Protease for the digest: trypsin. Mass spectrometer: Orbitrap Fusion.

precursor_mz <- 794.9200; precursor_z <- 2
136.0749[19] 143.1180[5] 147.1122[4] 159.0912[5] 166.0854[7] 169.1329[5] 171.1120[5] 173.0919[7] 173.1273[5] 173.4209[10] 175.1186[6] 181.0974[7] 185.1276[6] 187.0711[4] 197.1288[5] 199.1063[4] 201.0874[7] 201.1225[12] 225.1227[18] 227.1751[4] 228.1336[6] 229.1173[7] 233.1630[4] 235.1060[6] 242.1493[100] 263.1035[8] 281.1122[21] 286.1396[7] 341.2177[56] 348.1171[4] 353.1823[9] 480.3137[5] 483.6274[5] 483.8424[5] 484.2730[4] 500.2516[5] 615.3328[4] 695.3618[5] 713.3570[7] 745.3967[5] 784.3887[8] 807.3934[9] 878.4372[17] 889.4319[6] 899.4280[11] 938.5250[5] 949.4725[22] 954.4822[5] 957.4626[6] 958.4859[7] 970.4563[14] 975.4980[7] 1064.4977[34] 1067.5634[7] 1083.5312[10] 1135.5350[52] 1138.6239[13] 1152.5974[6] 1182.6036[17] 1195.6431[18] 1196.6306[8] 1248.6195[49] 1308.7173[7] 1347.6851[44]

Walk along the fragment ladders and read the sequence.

The neutral mass is 1587.825 Da for the 2+ precursor at m/z 794.9200.

y series read C-terminus first; origin at water plus a proton (19.018):
y1 166.0854: +147.0676 = F
y2 281.1122: +115.0268 = D
y 807.3934: +526.2812 = an open gap
y 878.4372: +71.0438 = A
y 949.4725: +71.0353 = A
y 1064.4977: +115.0252 = D
y 1135.5350: +71.0373 = A
y 1248.6195: +113.0845 = L/I
y 1347.6851: +99.0656 = V
From the final y ion to the whole peptide (MH+): 241.15 = a gap (could be L/I + Q, in either order)

With a proton (1.007) as the starting point, the b ladder from the N-terminus reads:
b2 242.1493: +241.1420 = a gap (could be L/I + Q, in either order)
b3 341.2177: +99.0684 = V
b 1138.6239: +797.4062 = an open gap
b 1195.6431: +57.0192 = G
b 1308.7173: +113.0742 = L/I
Remainder from the last b ion to MH+ minus water: 262.10 = a gap (could be D + F, in either order)

Across the two ladders, b 1138.6239 to the complement of y 807.3934: 356.18 = an open gap

From these steps alone: [241.1420 Da]VLADAA[356.18 Da]GLDF. Leu and Ile weigh the same, so both are written L.

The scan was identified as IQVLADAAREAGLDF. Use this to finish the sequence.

- IQ: calculated 241.143, observed 241.1420
- REA: calculated 356.181, observed 356.18
Whole peptide: calculated 1587.826 Da, measured 1587.825.

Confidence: 99%
Peak labels:
m/z 143.1180: int. GL-CO
m/z 166.0854: y1
m/z 171.1120: int. GL
m/z 173.0919: int. EA-CO
m/z 185.1276: int. LA
m/z 187.0711: int. AD
m/z 201.0874: int. EA
m/z 201.1225: int. LD-CO
m/z 225.1227: b2-NH3
m/z 228.1336: int. QV
m/z 229.1173: int. LD
m/z 242.1493: b2
m/z 263.1035: y2-H2O
m/z 281.1122: y2
m/z 286.1396: int. GLD
m/z 341.2177: b3
m/z 807.3934: y7
m/z 878.4372: y8
m/z 949.4725: y9
m/z 1064.4977: y10
m/z 1135.5350: y11
m/z 1138.6239: b11
m/z 1195.6431: b12
m/z 1248.6195: y12
m/z 1308.7173: b13
m/z 1347.6851: y13